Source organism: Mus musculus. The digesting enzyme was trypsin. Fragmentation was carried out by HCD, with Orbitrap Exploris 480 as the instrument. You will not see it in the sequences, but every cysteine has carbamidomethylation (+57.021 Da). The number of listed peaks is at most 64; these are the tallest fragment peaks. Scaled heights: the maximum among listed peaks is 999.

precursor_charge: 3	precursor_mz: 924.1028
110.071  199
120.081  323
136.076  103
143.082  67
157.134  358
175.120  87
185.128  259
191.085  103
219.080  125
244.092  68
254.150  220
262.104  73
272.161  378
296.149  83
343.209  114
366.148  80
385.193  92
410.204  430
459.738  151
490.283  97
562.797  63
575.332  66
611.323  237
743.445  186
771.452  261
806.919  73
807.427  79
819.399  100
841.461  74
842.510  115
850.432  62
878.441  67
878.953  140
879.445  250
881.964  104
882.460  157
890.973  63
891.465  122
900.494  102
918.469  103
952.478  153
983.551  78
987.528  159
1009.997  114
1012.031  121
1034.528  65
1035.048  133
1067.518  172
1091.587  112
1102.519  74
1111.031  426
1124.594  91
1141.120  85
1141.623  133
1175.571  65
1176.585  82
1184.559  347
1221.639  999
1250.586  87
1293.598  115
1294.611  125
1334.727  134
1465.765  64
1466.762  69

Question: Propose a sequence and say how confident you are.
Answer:
  ALSMFSDDFGSFMLPHSEPLAFPAR [high, 99%]

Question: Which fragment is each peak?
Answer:
  1221.639 y(11)
  1111.031 y(20)^2
  272.161 b(3)
  157.134 a(2)
  1184.559 y(21)^2
  120.081 imm F
  771.452 y(7)
  185.128 b(2)
  611.323 y(11)^2
  254.150 b(3)-H2O
  110.071 imm H
  1067.518 y(19)^2
  987.528 y(9)
  952.478 y(17)^2
  878.953 y(16)^2
  1334.727 y(12)
  219.080 int. SM
  1293.598 y(23)^2
  1009.997 y(18)^2
  343.209 y(3)
  191.085 int. SM-CO
  900.494 y(8)
  490.283 y(4)
  385.193 b(4)-H2O
  1124.594 y(10)
  175.120 y(1)
  366.148 int. SMF
  807.427 y(14)^2+i
  1102.519 y(20)-NH3^2
  806.919 y(14)^2
  1466.762 y(13)+i
  1465.765 y(13)
  562.797 y(10)^2
  850.432 y(15)^2

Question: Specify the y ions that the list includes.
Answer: y1, y3, y4, y7, y8, y9, y10, y11, y12, y13, y14, y15, y16, y17, y18, y19, y20, y21 and y23.

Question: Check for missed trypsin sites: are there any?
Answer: No missed cleavages.

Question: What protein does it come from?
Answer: Heat shock protein beta-7 (Hspb7, P35385), residues 43 to 67.